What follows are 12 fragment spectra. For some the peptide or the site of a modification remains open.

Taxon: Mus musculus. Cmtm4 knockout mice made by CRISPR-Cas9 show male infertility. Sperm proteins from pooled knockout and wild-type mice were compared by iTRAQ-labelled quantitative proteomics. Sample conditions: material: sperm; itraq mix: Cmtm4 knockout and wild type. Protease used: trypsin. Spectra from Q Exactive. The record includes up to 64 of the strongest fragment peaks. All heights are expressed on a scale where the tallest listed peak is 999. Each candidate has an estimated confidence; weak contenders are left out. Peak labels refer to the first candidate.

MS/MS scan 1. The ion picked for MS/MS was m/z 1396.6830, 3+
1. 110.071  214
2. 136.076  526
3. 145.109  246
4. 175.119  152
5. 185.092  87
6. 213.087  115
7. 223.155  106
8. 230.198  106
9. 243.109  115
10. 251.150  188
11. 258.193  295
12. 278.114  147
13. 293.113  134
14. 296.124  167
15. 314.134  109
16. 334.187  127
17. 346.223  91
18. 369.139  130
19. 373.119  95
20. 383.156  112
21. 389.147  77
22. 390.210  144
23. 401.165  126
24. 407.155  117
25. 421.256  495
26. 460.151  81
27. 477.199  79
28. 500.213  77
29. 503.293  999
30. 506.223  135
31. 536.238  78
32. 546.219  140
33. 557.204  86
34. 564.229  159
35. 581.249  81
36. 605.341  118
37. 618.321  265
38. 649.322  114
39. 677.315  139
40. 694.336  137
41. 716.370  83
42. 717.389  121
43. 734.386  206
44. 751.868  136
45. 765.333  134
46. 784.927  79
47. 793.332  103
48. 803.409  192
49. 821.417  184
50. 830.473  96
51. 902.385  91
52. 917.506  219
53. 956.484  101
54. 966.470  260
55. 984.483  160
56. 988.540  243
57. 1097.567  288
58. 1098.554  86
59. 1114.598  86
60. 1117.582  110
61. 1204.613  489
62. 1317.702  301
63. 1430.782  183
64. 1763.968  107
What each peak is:
175.119	y1 +R
390.210	y3 +NT
503.293	y4 +L
618.321	y5 +D
717.389	y6 +V
830.473	y7 +L
917.506	y8 +S
988.540	y9 +A
1117.582	y10 +E
1204.613	y11 +S
1317.702	y12 +I
1430.782	y13 +L
1763.968	y16 +PVH
258.193	b1 +(+144.10)-L
421.256	b2 +Y
605.341	b4 +PS
734.386	b5 +E
821.417	b6 +S
984.483	b7 +Y
1097.567	b8 +L
716.370	b5-18
803.409	b6-18
966.470	b7-18
230.198	a1
956.484	a7
185.092	internal PS
213.087	internal PD
223.155	internal HL-28
243.109	internal QN
251.150	internal HL
278.114	internal NY
293.113	internal YE
296.124	internal PSE-18
314.134	internal PSE
334.187	internal PVH
373.119	internal PDC(+57.02)
389.147	internal NYE-18
401.165	internal PSES
407.155	internal NYE
460.151	internal PDC(+57.02)S
477.199	internal YPSE
506.223	internal NYEV
557.204	internal PDC(+57.02)SP
564.229	internal PSESY
677.315	internal PSESYL
110.071	Imm-H
136.076	Imm-Y
145.109	cleaved tag
Proposed sequence: (+144.10)-LYPSESYLQNYEVAYPDC(+57.02)SPVHLISEASLVDLNTR with an M+1 precursor
Conf.: 95%
Elemental formula: C184[13C]3H284N45[15N]O61S | Protein: Mitochondrial amidoxime reducing component 2 (Mtarc2, Q922Q1) | Position in protein: 194-228

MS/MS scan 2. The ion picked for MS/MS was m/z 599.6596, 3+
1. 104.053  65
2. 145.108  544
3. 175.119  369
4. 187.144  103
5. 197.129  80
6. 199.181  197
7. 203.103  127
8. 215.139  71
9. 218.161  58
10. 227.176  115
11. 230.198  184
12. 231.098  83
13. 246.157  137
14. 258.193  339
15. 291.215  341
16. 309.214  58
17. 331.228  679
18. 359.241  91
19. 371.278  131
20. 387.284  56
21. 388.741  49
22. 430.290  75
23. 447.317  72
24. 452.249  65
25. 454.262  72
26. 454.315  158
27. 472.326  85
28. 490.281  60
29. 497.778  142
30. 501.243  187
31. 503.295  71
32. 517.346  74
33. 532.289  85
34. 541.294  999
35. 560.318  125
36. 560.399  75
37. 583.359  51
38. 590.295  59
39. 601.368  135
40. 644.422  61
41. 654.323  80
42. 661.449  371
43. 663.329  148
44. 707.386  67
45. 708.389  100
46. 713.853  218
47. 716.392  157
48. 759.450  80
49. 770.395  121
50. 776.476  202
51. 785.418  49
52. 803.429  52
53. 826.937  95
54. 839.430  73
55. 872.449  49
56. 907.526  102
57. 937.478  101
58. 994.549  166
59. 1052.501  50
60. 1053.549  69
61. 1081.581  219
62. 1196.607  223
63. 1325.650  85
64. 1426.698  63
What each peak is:
175.119	y1 +R
447.317	y2 +K(+144.10)
560.399	y3 +L
661.449	y4 +T
331.228	y4^2+
776.476	y5 +D
388.741	y5^2+
454.262	y6^2+ +M
994.549	y7 +S
497.778	y7^2+
1081.581	y8 +S
541.294	y8^2+
1196.607	y9 +N(+0.98)
1325.650	y10 +E
663.329	y10^2+
1426.698	y11 +T
713.853	y11^2+
770.395	y12^2+ +L
258.193	b1 +(+144.10)-L
371.278	b2 +L
472.326	b3 +T
601.368	b4 +E
716.392	b5 +N(+0.98)
803.429	b6 +S
430.290	y2-17
644.422	y4-17
759.450	y5-17
532.289	y8-18^2+
590.295	y9-17^2+
654.323	y10-18^2+
454.315	b3-18
583.359	b4-18
785.418	b6-18
872.449	b7-18
230.198	a1
187.144	internal LT-28
197.129	internal LT-18
203.103	internal TE-28
215.139	internal LT
231.098	internal TE
104.053	Imm-M
145.108	cleaved tag
Proposed sequence: (+144.10)-LLTEN(+0.98)SSMDTLK(+144.10)R
Conf.: 99%
Elemental formula: C70[13C]6H133N19[15N]2O26S | Protein: Tektin-5 (Tekt5, G5E8A8) | Position in protein: 163-175

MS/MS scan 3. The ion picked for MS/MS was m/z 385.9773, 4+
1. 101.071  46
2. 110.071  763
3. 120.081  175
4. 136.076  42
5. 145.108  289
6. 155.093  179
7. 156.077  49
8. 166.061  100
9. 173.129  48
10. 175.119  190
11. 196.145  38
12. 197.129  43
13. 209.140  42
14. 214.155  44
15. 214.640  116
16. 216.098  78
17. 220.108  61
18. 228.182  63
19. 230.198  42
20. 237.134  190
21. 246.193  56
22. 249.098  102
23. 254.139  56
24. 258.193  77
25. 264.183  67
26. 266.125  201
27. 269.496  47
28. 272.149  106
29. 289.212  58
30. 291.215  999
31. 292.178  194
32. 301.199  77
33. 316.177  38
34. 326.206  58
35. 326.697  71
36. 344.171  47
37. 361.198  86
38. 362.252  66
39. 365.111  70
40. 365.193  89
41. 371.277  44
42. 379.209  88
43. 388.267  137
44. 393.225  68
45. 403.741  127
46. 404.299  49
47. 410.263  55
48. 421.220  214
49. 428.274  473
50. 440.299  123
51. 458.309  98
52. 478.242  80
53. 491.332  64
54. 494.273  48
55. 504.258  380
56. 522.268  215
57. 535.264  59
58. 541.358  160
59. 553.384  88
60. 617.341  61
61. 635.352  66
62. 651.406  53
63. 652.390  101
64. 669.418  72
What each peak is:
291.215	y1 +K(+144.10)
428.274	y2 +H
214.640	y2^2+
541.358	y3 +I
669.418	y4 +Q
403.741	y5^2+ +H
269.496	y5^3+
292.178	b1 +(+144.10)-F
421.220	b2 +E
522.268	b3 +T
635.352	b4 +L
410.263	y2-18
651.406	y4-18
652.390	y4-17
326.697	y4-17^2+
504.258	b3-18
617.341	b4-18
264.183	a1
393.225	a2
494.273	a3
209.140	internal VH-28
237.134	internal VH
266.125	internal HQ
365.193	internal VHQ
379.209	internal HQI
101.071	Imm-Q
110.071	Imm-H
120.081	Imm-F
145.108	cleaved tag
Proposed sequence: (+144.10)-FETLVHQIHK(+144.10) with an M+1 precursor
Conf.: 99%
Elemental formula: C66[13C]6H114N18[15N]2O17 | Protein: Dynein, axonemal, heavy chain 10 (Dnah10, D3YYQ8) | Position in protein: 889-898

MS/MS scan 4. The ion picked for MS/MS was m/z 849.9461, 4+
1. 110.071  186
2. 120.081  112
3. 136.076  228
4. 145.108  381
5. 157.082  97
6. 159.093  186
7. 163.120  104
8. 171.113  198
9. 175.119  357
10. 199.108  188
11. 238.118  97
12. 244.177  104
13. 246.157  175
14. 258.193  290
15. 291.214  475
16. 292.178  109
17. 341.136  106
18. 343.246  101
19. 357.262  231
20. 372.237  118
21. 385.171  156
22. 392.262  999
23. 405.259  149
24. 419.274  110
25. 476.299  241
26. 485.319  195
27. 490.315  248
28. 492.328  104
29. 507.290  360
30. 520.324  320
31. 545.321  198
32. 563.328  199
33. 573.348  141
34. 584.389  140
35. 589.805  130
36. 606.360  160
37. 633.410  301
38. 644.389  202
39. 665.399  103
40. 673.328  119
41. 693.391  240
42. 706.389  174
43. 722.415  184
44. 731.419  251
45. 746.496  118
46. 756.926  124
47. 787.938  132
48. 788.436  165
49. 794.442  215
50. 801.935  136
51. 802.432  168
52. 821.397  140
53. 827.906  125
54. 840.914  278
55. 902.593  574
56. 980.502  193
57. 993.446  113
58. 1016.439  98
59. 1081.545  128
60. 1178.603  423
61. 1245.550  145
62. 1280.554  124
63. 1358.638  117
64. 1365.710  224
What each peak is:
291.214	y1 +K(+144.10)
392.262	y2 +T
507.290	y3 +D
606.360	y4 +V
693.391	y5 +S
794.442	y6 +T
980.502	y8 +GE
1081.545	y9 +T
1178.603	y10 +P
589.805	y10^2+
840.914	y15^2+
258.193	b1 +(+144.10)-L
357.262	b2 +V
520.324	b3 +Y
633.410	b4 +L
746.496	b5 +L
902.593	b6 +R
722.415	b11^2+
802.432	b12^2+ +C(+57.02)
492.328	a3
171.113	internal PT-28
199.108	internal PT
385.171	internal PTGE
136.076	Imm-Y
145.108	cleaved tag
Proposed sequence: (+144.10)-LVYLLRPPMTN(+0.98)C(+57.02)ISNSTLPTGETSVDTK(+144.10)
Conf.: 70%
Could also be: (+144.10)-LVYLLRPPMTNC(+57.02)ISN(+0.98)STLPTGETSVDTK(+144.10), probability 15%
Same sequence; the site is what is uncertain.
Protein: Golgi-associated RAB2B interactor protein 3 (Garin3, Q5STT6) | Position in protein: 178-205

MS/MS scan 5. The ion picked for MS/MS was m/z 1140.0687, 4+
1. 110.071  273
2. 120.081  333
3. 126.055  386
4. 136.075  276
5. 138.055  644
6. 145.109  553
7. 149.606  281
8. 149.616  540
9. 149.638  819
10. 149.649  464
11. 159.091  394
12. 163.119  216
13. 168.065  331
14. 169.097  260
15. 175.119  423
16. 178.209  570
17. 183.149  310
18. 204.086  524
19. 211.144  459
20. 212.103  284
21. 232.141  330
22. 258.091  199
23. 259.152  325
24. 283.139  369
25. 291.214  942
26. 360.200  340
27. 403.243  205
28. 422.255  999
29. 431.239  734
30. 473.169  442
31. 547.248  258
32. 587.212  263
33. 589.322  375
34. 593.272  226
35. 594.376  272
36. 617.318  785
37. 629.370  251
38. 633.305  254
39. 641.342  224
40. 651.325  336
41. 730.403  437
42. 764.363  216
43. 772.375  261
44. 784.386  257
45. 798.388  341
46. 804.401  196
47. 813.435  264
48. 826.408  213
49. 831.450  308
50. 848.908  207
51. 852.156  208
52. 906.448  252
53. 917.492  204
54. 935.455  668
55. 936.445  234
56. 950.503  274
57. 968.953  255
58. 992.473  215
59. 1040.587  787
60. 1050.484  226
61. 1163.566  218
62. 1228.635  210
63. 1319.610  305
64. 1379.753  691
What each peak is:
175.119	y1 +R
629.370	y6
1040.587	y10
1379.753	y13 +PLE
232.141	b1 +(+144.10)-S
641.342	b4 +YVF
804.401	b5 +Y
917.492	b6 +L
784.386	b11^2+
848.908	b12^2+ +E
110.071	Imm-H
120.081	Imm-F
136.075	Imm-Y
145.109	cleaved tag
Proposed sequence: (+144.10)-SYVFYLHQQEQETQGAAAPANPEMDNLPLEPNSILGQVGR with an M+1 precursor
Conf.: 75%

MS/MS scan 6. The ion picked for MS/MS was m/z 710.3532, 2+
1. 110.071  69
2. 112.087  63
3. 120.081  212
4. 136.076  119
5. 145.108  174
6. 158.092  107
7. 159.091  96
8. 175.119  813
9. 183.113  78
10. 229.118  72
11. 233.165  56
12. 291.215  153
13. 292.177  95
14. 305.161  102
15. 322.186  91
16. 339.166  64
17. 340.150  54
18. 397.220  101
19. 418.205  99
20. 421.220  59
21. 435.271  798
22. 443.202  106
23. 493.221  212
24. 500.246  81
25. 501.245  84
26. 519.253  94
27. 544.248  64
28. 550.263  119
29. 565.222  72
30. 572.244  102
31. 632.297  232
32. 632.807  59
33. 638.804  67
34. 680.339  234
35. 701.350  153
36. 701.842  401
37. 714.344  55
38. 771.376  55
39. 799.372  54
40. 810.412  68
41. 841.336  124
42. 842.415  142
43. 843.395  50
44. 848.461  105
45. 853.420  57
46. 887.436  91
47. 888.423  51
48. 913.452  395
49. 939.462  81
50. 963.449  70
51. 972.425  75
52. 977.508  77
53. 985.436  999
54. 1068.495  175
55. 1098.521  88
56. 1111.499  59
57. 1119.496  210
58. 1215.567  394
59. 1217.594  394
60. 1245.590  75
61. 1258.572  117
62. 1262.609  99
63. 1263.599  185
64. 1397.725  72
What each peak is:
175.119	y1 +R
322.186	y2 +F
435.271	y3 +L
848.461	y7
977.508	y8 +E
292.177	b1 +(+144.10)-F
443.202	b2 +E(+21.98)
572.244	b3 +E
799.372	b5 +LN
985.436	b7 +AD
1098.521	b8 +L
1245.590	b9 +F
158.092	y1-17
305.161	y2-17
1111.499	y9-17
544.248	a3
771.376	a5
1217.594	a9
701.350	precursor-18^2+
701.842	precursor-17^2+
229.118	internal DL
112.087	Imm-R-17
120.081	Imm-F
145.108	cleaved tag
Proposed sequence: (+144.10)-FEELNADLFR, carrying a sodium ion in place of a proton (+21.982 Da) at an undetermined site
Conf.: 90%

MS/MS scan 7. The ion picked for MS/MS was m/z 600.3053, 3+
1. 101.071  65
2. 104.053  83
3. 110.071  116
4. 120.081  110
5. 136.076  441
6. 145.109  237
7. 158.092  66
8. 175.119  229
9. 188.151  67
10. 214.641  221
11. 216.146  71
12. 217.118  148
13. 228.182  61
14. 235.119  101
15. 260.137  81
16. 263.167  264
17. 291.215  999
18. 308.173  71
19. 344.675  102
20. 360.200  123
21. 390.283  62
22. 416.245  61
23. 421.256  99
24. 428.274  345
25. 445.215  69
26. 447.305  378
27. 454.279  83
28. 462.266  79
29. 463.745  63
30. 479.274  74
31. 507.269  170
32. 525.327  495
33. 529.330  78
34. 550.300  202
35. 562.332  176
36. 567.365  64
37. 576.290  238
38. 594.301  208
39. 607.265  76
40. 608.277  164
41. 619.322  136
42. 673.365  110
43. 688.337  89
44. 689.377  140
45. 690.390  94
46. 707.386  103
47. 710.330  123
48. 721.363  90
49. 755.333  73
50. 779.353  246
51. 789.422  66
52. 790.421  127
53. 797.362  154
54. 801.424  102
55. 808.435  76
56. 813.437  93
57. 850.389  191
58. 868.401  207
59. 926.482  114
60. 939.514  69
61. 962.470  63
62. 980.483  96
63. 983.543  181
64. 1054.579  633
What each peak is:
291.215	y1 +K(+144.10)
428.274	y2 +H
214.641	y2^2+
525.327	y3 +P
263.167	y3^2+
360.200	b2 +(+144.10)-SQ
507.269	b3 +F
594.301	b4 +S
707.386	b5 +L
808.435	b6 +T
980.483	b8 +N(+0.98)G
576.290	b4-18
689.377	b5-18
790.421	b6-18
962.470	b8-18
479.274	a3
235.119	internal PH
101.071	Imm-Q
104.053	Imm-M
110.071	Imm-H
120.081	Imm-F
136.076	Imm-Y
145.109	cleaved tag
Proposed sequence: (+144.10)-SQFSLTN(+0.98)GMYPHK(+144.10)
Conf.: 90%
Elemental formula: C75[13C]6H123N19[15N]2O23S | Protein: Large ribosomal subunit protein eL6 (Rpl6, P47911) | Position in protein: 281-293

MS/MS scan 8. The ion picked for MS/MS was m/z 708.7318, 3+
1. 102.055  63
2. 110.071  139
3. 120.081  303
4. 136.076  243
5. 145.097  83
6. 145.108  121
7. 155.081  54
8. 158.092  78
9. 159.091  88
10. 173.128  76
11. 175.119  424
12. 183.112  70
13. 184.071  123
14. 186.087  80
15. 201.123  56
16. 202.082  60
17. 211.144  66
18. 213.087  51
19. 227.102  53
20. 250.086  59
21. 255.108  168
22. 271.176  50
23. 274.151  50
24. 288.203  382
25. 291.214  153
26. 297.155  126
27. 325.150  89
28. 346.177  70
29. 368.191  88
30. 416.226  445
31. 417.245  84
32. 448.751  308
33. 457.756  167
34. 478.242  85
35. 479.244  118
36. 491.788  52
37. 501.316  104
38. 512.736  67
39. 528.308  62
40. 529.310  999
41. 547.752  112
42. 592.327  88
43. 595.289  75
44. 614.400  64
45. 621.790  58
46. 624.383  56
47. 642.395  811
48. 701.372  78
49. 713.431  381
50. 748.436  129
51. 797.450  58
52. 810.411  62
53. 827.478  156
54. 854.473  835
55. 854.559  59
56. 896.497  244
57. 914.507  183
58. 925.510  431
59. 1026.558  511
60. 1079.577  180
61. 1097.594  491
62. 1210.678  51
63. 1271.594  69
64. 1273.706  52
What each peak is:
175.119	y1 +R
288.203	y2 +L
417.245	y3 +E
797.450	y7
854.473	y8 +G
925.510	y9 +A
1026.558	y10 +T
1097.594	y11 +A
1210.678	y12 +L
416.226	b3 +(+144.10)-AAE
529.310	b4 +L
642.395	b5 +I
713.431	b6 +A
827.478	b7 +N
914.507	b8 +S
158.092	y1-17
271.176	y2-17
1079.577	y11-18
624.383	b5-18
896.497	b8-18
501.316	a4
614.400	a5
173.128	internal SL-28
183.112	internal SL-18
184.071	internal NS-18
186.087	internal AN
201.123	internal SL
202.082	internal NS
325.150	internal GD(-18.01)GL
102.055	Imm-E
145.108	cleaved tag
Proposed sequence: (+144.10)-AAELIANSLATAGD(-18.01)GLIELR
Conf.: 80%

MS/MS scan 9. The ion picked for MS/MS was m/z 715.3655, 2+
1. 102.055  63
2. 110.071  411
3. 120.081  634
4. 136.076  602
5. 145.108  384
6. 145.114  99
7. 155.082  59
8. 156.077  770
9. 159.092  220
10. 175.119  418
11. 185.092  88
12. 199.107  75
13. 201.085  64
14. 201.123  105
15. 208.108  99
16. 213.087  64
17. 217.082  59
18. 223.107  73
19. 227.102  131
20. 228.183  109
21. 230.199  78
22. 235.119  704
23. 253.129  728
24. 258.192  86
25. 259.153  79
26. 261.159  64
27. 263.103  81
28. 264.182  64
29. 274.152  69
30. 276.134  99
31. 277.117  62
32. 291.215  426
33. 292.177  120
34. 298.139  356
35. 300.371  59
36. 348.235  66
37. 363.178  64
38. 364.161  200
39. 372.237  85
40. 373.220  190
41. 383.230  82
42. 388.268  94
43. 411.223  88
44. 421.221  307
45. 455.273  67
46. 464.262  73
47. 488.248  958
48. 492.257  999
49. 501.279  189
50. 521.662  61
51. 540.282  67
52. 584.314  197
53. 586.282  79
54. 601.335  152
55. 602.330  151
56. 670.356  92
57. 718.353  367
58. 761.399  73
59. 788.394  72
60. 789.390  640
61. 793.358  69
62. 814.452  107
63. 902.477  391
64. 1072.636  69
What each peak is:
156.077	y1 +H
253.129	y2 +P
292.177	b1 +(+144.10)-F
421.221	b2 +E
492.257	b3 +A
718.353	b5 +PE
789.390	b6 +A
902.477	b7 +L
235.119	y2-18
363.178	y3-18
364.161	y3-17
264.182	a1
464.262	a3
761.399	a6
199.107	internal PE-28
201.085	internal EA
227.102	internal PE
261.159	internal LF
276.134	internal FQ
298.139	internal EAP
411.223	internal PEAL
102.055	Imm-E
110.071	Imm-H
120.081	Imm-F
145.108	cleaved tag
Proposed sequence: (+144.10)-FEAPEALFQPH
Conf.: 99%
Elemental formula: C65[13C]3H96N15[15N]O18 | Protein: Actin-related protein 2 (Actr2, P61161) | Position in protein: 259-269

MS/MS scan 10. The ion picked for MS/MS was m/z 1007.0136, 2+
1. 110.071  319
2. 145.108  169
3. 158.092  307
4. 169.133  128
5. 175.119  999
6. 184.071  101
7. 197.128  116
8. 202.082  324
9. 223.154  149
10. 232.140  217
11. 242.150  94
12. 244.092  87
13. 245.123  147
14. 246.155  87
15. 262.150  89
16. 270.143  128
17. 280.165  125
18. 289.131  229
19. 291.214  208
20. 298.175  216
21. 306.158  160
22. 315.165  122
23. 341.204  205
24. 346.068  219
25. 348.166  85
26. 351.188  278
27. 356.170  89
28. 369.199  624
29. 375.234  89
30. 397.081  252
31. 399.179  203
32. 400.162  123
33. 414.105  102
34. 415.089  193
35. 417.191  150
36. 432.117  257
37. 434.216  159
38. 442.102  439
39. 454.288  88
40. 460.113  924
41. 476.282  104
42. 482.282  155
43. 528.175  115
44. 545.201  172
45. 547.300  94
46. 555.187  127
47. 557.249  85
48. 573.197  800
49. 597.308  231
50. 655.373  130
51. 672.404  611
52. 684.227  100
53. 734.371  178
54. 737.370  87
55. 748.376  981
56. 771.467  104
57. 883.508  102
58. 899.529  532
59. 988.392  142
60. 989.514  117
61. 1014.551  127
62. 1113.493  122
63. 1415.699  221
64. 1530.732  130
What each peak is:
175.119	y1 +R
262.150	y2 +S
375.234	y3 +L
476.282	y4 +T
672.404	y6 +PV
771.467	y7 +V
899.529	y8 +Q
1014.551	y9 +D
1415.699	y13
1530.732	y14 +D
232.140	b1 +(+144.10)-S
369.199	b2 +H
482.282	b3 +I
597.308	b4 +D
1113.493	b9
557.249	b9^2+
158.092	y1-17
245.123	y2-17
655.373	y6-17
351.188	b2-18
737.370	b6-18
341.204	a2
454.288	a3
169.133	internal VP-28
197.128	internal VP
244.092	internal NE
280.165	internal PVT-18
298.175	internal PVT
110.071	Imm-H
145.108	cleaved tag
Proposed sequence: (+144.10)-SHIDGTNEDQVPVTLSR with an M+1 precursor
Conf.: 99%
Elemental formula: C81[13C]3H138N25[15N]O31 | Protein: Spermatogenesis associated 31 subfamily D, member 1D (Spata31d1d, E9Q5W2) | Position in protein: 715-731

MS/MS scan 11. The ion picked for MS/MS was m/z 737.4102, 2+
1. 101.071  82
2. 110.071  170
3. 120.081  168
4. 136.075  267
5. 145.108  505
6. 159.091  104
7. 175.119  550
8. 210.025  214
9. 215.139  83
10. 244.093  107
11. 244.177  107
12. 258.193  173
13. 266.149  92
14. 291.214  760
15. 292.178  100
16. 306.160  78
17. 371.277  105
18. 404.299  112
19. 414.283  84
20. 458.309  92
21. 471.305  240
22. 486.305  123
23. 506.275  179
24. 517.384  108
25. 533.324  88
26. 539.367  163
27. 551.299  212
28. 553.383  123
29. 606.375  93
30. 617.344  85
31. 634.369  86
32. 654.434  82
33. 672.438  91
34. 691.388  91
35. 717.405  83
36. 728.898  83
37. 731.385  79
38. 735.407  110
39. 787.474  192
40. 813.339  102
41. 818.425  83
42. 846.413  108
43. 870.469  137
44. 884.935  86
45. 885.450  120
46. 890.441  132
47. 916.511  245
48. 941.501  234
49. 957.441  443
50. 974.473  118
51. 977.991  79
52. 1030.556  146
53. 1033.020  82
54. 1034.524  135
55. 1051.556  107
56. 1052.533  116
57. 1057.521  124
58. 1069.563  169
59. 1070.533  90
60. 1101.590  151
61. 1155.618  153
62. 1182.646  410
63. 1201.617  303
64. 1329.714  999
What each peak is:
291.214	y1 +K(+144.10)
404.299	y2 +L
517.384	y3 +L
870.469	y6 +SE(+21.98)D
941.501	y7 +A
1069.563	y8 +Q
1182.646	y9 +L
292.178	b1 +(+144.10)-F
533.324	b3 +LQ
691.388	b5 +AS
957.441	b7 +E(+21.98)D
1070.533	b8 +L
1051.556	y8-18
728.898	precursor-17^2+
101.071	Imm-Q
120.081	Imm-F
145.108	cleaved tag
Proposed sequence: (+144.10)-FLQASEDLLK(+144.10) plus a sodium ion in place of a proton (+21.982 Da), site not determined
Conf.: 90%

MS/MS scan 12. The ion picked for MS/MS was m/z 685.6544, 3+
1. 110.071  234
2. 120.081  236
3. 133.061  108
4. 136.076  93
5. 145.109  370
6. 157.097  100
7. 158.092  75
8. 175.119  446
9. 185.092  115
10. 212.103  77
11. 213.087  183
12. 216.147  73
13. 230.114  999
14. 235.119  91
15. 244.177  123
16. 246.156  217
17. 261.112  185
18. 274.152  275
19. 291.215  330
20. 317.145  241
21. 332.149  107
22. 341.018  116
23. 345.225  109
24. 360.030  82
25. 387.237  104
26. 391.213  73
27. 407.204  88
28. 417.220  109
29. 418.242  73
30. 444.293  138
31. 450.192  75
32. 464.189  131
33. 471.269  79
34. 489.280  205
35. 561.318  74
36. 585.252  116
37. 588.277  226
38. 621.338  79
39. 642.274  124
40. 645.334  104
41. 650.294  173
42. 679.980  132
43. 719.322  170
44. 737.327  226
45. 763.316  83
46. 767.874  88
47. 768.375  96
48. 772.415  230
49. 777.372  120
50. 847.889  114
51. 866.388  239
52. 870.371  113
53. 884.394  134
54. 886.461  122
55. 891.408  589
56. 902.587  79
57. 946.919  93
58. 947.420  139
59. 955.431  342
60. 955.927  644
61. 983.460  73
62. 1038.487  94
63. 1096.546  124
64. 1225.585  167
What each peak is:
175.119	y1 +R
561.318	y4 +LC(+57.02)L
772.415	y6 +PN
886.461	y7 +N
767.874	y14^2+
847.889	y15^2+ +C(+57.02)
891.408	y16^2+ +S
274.152	b1 +(+144.10)-E
763.316	b6
158.092	y1-17
246.156	a1
679.980	precursor-17^3+
145.109	cleaved tag
768.375	y14^2+ 13C
Proposed sequence: (+144.10)-ESC(+57.02)GGQAAIENPNLC(+57.02)LR plus a sodium ion in place of a proton (+21.982 Da), site not determined
Conf.: 90%
Protein: Transmembrane protein 190 (Tmem190, Q9D2E9) | Position in protein: 41-57